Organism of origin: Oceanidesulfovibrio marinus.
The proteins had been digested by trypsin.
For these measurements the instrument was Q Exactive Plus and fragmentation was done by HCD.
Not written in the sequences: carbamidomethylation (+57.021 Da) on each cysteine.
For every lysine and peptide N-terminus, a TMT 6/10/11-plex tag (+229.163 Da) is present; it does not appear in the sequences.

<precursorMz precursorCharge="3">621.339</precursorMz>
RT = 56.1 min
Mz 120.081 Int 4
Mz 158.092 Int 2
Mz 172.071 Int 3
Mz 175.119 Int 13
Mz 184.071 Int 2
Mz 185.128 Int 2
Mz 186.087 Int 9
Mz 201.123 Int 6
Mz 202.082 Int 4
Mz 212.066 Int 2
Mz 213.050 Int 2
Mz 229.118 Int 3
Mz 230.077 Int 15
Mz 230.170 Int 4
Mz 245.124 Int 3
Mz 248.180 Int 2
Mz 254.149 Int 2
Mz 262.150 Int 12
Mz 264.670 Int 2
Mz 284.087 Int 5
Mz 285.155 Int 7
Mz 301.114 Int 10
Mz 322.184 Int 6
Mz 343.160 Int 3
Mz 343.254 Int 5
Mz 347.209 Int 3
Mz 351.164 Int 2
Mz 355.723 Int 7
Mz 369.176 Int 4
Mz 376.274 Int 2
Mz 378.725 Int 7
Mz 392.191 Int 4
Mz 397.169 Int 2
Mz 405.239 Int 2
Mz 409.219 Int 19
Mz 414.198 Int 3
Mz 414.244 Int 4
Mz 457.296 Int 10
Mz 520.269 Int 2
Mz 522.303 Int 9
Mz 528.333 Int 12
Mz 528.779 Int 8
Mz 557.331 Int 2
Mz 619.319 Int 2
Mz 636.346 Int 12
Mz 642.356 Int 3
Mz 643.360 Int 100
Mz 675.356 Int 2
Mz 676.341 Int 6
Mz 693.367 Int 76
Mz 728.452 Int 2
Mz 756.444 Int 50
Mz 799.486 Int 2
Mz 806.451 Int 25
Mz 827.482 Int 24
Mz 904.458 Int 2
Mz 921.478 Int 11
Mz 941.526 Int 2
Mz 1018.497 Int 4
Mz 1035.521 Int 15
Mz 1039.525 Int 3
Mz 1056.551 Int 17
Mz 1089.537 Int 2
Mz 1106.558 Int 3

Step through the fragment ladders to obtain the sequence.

The precursor ion (m/z 621.339, charge 3+) has a neutral mass of 1860.995 Da.

The y-ion series, read from the C-terminus, with a start of 19.018 (water plus a proton):
y1 175.119: +156.101 = R
y2 262.150: +87.031 = S
y3 409.219: +147.069 = F
y4 522.303: +113.084 = L/I
y5 636.346: +114.043 = N
y6 693.367: +57.021 = G
y7 806.451: +113.084 = L/I
y8 921.478: +115.027 = D
y9 1035.521: +114.043 = N
y10 1106.558: +71.037 = A
Spacing between the final y ion and MH+: 755.44 = a gap of unknown composition

b ions: N-terminus first, starting mass one proton (1.007):
b1 343.254: +342.247 = L/I with the terminal +229.16
b2 457.296: +114.042 = N
b3 528.333: +71.037 = A
b4 643.360: +115.027 = D
b5 756.444: +113.084 = L/I
b6 827.482: +71.038 = A
b7 941.526: +114.044 = N
b8 1056.551: +115.025 = D

Assigned peptide LNADLANDLGNLFSR, theoretical mass 1860.990 Da. The ladders do not distinguish L from I.

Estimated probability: 99%
Annotated peaks: 120.081: imm. F, 158.092: y1-NH3+, 172.071: internal GN, 175.119: y1+, 185.128: internal LA, 186.087: internal NA, 201.123: internal DL-CO, 202.082: internal ND-CO, 229.118: internal DL, 230.077: internal ND, 230.170: whole tag, 245.124: y2-NH3+, 262.150: y2+, 285.155: internal LGN, 301.114: internal NAD, 343.160: internal NDL, 343.254: b1+, 392.191: y3-NH3+, 409.219: y3+, 414.198: internal NADL, 457.296: b2+, 522.303: y4+, 528.333: b3+, 619.319: y5-NH3+, 636.346: y5+, 643.360: b4+, 675.356: y6-H2O+, 676.341: y6-NH3+, 693.367: y6+, 728.452: a5+, 756.444: b5+, 799.486: a6+, 806.451: y7+, 827.482: b6+, 904.458: y8-NH3+, 921.478: y8+, 941.526: b7+, 1018.497: y9-NH3+, 1035.521: y9+, 1039.525: b8-NH3+, 1056.551: b8+, 1089.537: y10-NH3+, 1106.558: y10+